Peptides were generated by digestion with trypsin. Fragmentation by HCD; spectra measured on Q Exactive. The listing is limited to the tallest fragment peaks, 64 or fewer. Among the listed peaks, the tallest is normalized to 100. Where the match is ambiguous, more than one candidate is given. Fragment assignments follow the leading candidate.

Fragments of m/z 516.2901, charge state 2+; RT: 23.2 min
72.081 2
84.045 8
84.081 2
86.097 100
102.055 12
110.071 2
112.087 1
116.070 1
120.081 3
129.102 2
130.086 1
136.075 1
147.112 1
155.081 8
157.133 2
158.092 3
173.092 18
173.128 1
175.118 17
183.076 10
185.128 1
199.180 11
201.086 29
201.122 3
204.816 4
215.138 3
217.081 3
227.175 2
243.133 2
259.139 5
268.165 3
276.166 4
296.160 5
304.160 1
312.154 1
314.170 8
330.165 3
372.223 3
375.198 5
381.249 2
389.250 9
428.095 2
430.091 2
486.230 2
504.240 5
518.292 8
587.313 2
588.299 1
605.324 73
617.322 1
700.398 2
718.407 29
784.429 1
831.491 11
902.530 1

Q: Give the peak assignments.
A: 84.045: imm E-H2O, 86.097: imm L/I, 102.055: a1, 112.087: imm R-NH3, 157.133: int. AL-CO, 158.092: y1-NH3, 173.092: a2, 173.128: int. IS-CO, 175.118: y1, 183.076: b2-H2O, 185.128: int. AL, 199.180: int. LI-CO, 201.086: b2, 201.122: int. IS, 215.138: int. LT, 217.081: int. SQ[Deamidated], 227.175: int. LI, 243.133: int. Q[Deamidated]L, 259.139: y2-NH3, 276.166: y2, 296.160: b3-H2O, 312.154: int. ISQ[Deamidated]-H2O, 314.170: b3, 330.165: int. ISQ[Deamidated], 372.223: y3-NH3, 389.250: y3, 518.292: y4, 587.313: y5-H2O, 588.299: y5-NH3, 605.324: y5, 700.398: y6-H2O, 718.407: y6, 831.491: y7, 902.530: y8

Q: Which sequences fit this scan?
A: {"EALISQ[Deamidated]LTR": "secure"}

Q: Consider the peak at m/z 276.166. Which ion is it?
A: The ion observed at m/z 276.166 is y2. It represents the last 2 residues (TR), charge 1+.

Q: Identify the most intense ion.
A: m/z 86.097 is labelled imm L/I, which refers to the immonium ion of leucine or isoleucine.

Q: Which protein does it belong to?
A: Myosin-6 (Myh6, Q02566), residues 1297 to 1305 (not unique: other genes encoding it, 1).